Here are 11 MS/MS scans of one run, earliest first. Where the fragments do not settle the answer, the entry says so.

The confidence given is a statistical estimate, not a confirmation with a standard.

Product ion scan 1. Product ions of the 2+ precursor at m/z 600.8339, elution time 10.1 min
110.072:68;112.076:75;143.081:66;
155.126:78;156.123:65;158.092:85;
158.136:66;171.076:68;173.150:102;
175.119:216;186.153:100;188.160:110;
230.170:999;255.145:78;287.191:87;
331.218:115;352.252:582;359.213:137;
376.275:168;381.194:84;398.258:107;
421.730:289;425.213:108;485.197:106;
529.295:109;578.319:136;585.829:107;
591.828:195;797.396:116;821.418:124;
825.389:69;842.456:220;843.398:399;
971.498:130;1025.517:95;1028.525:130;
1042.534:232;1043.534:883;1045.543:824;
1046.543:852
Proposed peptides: no confident match

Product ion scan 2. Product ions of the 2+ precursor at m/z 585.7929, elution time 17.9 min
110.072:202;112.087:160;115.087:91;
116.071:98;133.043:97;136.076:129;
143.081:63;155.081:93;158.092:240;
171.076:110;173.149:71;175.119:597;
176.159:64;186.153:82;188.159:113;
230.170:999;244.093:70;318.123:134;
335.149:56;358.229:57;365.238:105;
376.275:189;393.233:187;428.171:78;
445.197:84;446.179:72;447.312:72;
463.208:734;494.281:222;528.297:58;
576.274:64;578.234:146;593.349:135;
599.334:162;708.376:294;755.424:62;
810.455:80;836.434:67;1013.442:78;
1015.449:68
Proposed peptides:
* [+229.1629]-YTVN[+0.9840]QC[+57.0215]R	0.99
Assignments: 112.09 (Imm-R-17), 133.04 (Imm-C(cam)), 136.08 (Imm-Y), 158.09 (y1-17), 175.12 (y1), 230.17 (intact tag), 244.09 (int. N[+0.9840]Q), 318.12 (y2-17), 335.15 (y2), 365.24 (a1), 393.23 (b1), 445.20 (y3-18), 446.18 (y3-17), 463.21 (y3), 494.28 (b2), 578.23 (y4), 593.35 (b3), 708.38 (b4), 836.43 (b5)

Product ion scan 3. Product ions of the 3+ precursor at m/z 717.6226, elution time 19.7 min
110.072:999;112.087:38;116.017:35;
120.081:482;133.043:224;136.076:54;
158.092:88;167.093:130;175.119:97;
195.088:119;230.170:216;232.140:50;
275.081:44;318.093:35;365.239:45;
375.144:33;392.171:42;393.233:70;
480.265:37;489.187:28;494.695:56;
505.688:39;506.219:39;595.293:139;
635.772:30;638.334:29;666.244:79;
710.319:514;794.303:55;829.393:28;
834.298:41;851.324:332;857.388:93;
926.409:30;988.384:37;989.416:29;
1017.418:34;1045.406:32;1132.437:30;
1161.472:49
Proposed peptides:
* [+229.1629]-YSDDFC[+57.0215]SGHGQC[+57.0215]NC[+57.0215]GR selected as M+2	0.99
Assignments: 110.07 (Imm-H), 112.09 (Imm-R-17), 120.08 (Imm-F), 133.04 (Imm-C(cam)), 136.08 (Imm-Y), 158.09 (y1-17), 167.09 (int. GH-28), 175.12 (y1), 195.09 (int. GH), 230.17 (intact tag), 232.14 (y2), 275.08 (int. C[+57.0215]N), 318.09 (int. SDD), 365.24 (a1), 375.14 (y3-17), 392.17 (y3), 393.23 (b1), 480.27 (b2), 489.19 (y4-17), 494.70 (y8^2), 506.22 (y4), 595.29 (b3), 666.24 (y5), 710.32 (b4), 794.30 (y6), 829.39 (a5), 834.30 (y7-17), 851.32 (y7), 857.39 (b5), 988.38 (y8), 1017.42 (b6), 1045.41 (y9), 1132.44 (y10), 1161.47 (b8)

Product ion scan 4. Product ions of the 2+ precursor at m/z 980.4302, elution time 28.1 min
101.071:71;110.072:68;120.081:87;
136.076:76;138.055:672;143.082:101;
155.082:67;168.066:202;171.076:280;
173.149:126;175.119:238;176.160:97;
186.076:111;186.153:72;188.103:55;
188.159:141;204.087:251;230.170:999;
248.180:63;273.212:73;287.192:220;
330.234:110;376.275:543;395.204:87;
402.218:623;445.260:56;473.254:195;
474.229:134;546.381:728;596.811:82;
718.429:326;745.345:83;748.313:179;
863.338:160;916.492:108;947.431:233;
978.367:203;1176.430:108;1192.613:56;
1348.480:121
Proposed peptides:
* [+229.1629]-GDAC[+57.0215]DDDM[+15.9949]DGDGIK[+229.1629] selected as M+2	0.99
Assignments: 230.17 (intact tag), 287.19 (b1), 376.28 (y1), 402.22 (b2), 445.26 (a3), 473.25 (b3), 546.38 (y3), 718.43 (y5), 748.31 (b5), 863.34 (b6), 916.49 (y7-64), 947.43 (parent-64^2), 978.37 (b7), 1176.43 (b9-64), 1348.48 (b11-64)

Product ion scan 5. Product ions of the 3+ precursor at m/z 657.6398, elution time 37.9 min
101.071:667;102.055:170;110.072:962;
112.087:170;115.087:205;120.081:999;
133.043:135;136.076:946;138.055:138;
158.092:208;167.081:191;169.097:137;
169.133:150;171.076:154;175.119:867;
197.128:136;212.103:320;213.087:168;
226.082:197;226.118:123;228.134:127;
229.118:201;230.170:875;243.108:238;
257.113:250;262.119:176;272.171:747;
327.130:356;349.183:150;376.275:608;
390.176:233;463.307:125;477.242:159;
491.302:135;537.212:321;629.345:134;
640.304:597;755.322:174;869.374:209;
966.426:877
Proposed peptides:
* FNQM[+15.9949]LNQIPNDYQSSR	0.99
Assignments: 101.07 (Imm-Q), 112.09 (Imm-R-17), 120.08 (Imm-F), 136.08 (Imm-Y), 158.09 (y1-17), 175.12 (y1), 212.10 (int. PN), 228.13 (int. LN), 243.11 (int. NQ), 262.12 (b2), 327.13 (int. PND), 349.18 (y3), 390.18 (b3), 477.24 (y4), 537.21 (b4), 640.30 (y5), 869.37 (y7), 966.43 (y8)

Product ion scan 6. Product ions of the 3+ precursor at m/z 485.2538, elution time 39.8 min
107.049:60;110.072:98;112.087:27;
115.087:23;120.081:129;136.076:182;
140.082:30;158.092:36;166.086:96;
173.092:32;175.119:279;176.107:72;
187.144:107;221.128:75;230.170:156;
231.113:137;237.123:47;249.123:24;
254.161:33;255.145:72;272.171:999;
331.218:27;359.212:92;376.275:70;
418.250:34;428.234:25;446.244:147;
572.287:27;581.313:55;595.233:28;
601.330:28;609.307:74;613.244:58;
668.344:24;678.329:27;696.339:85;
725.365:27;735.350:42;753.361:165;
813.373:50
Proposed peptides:
* [+229.1629]-ESYSGVTLDPR selected as M+1	0.90
Assignments: 112.09 (Imm-R-17), 136.08 (Imm-Y), 158.09 (y1-17), 175.12 (y1), 230.17 (intact tag), 254.16 (y2-18), 255.15 (y2-17), 272.17 (y2), 331.22 (a1), 359.21 (b1), 418.25 (a2), 428.23 (b2-18), 446.24 (b2), 581.31 (a3), 601.33 (y5), 609.31 (b3), 668.34 (a4), 678.33 (b4-18), 696.34 (b4), 725.37 (a5), 735.35 (b5-18), 753.36 (b5)

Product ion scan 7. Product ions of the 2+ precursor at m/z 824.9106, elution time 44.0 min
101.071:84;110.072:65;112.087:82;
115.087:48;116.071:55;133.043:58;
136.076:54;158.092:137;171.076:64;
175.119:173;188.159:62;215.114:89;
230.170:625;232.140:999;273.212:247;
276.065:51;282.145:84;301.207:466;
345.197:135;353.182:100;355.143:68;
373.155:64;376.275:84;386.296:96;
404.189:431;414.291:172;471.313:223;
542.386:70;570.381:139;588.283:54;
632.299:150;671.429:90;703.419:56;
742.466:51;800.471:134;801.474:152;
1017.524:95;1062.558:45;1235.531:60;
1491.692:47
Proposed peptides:
* [+229.1629]-AIGVTAC[+57.0215]DIDGDGR	0.99
Assignments: 112.09 (Imm-R-17), 133.04 (Imm-C(cam)), 158.09 (y1-17), 175.12 (y1), 215.11 (y2-17), 230.17 (intact tag), 232.14 (y2), 273.21 (a1), 276.07 (int. C[+57.0215]D), 301.21 (b1), 386.30 (a2), 404.19 (y4), 414.29 (b2), 471.31 (b3), 542.39 (a4), 570.38 (b4), 632.30 (y6), 671.43 (b5), 742.47 (b6), 1017.52 (b8), 1235.53 (y12)

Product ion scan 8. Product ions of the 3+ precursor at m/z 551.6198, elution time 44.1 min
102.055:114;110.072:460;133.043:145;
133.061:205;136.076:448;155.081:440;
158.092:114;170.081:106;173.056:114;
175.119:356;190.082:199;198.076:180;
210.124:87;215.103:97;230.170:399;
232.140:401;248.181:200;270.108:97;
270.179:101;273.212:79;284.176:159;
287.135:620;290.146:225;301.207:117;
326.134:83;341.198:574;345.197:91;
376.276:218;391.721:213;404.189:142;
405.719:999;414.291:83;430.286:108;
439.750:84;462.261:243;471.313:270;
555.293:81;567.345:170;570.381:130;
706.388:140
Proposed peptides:
* [+229.1629]-LSHNELADSGIPGN	0.99
Assignments: 102.06 (Imm-E), 110.07 (Imm-H), 133.06 (y1), 155.08 (int. PG), 173.06 (y2-17), 190.08 (y2), 230.17 (intact tag), 270.11 (y3-17), 284.18 (b3^2), 287.14 (y3), 341.20 (b4^2), 405.72 (b5^2), 430.29 (b2), 462.26 (b6^2), 555.29 (b8^2), 567.35 (b3)

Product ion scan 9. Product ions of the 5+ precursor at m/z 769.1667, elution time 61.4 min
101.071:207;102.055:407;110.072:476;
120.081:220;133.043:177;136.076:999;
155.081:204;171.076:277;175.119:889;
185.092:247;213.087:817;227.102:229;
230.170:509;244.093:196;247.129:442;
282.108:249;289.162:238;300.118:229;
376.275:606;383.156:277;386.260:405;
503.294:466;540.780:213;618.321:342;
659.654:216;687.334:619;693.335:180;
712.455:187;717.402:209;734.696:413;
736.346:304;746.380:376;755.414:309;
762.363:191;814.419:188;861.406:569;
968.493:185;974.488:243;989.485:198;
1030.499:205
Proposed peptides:
* [+229.1629]-DIASTPHELYRN[+0.9840]DYATM[+15.9949]LPDSTEIDQDTINR selected as M+1	0.90
Assignments: 101.07 (Imm-Q), 102.06 (Imm-E), 110.07 (Imm-H), 136.08 (Imm-Y), 175.12 (y1), 185.09 (int. PD-28), 213.09 (int. PD), 230.17 (intact tag), 244.09 (int. DQ), 282.11 (int. PDS-18), 289.16 (y2), 300.12 (int. PDS), 503.29 (y4), 540.78 (b8^2), 618.32 (y5), 659.65 (b15^3), 693.34 (b16^3), 717.40 (b5), 746.38 (y6), 814.42 (b12^2), 861.41 (y7), 974.49 (y8), 1030.50 (b16-18^2)

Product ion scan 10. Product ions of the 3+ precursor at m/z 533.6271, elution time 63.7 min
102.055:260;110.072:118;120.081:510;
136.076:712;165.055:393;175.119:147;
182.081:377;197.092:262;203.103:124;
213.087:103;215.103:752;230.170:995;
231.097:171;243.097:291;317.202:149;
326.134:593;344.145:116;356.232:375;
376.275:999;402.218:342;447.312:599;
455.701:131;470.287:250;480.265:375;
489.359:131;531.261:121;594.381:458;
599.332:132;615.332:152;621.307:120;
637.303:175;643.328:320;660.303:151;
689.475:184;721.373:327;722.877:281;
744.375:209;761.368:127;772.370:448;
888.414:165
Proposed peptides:
* [+229.1629]-GDEELDSLIK[+229.1629] + a sodium ion in place of a proton (+21.982 Da) (site open)	0.90
Assignments: 102.06 (Imm-E), 230.17 (intact tag), 376.28 (y1), 402.22 (b2), 470.29 (y6^2), 489.36 (y2), 531.26 (b3), 599.33 (y8^2), 660.30 (b4), 689.48 (y4)

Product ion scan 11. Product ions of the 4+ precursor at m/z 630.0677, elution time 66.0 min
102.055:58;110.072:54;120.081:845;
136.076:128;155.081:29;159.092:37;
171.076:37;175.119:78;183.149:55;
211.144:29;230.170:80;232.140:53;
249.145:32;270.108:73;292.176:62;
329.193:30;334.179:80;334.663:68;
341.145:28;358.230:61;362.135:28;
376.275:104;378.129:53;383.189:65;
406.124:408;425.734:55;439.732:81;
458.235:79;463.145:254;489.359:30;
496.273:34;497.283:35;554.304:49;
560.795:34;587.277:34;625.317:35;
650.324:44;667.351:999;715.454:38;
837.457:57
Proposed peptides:
* [+229.1629]-EHGDPLIEELNPGDALEPEGR selected as M+1	0.90
Assignments: 102.06 (Imm-E), 110.07 (Imm-H), 175.12 (y1), 230.17 (intact tag), 232.14 (y2), 334.66 (b4^2), 383.19 (b5^2), 439.73 (b6^2), 458.24 (y4), 496.27 (b2), 560.80 (b8^2), 587.28 (y5), 625.32 (b9^2)

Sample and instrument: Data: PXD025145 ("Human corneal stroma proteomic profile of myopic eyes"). The specimen is from Homo sapiens. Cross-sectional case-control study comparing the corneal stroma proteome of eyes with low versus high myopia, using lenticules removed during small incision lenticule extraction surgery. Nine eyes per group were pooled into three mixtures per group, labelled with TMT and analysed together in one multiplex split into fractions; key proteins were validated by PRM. Experimental condition: run type: fraction series; material: corneal stroma tissue (surgical lenticule); clinical group: myopia; tmt channels: low myopia (3 pools) and high myopia (3 pools); fraction: fraction 2. Enzyme: trypsin. Fragmentation: HCD; instrument: Q Exactive.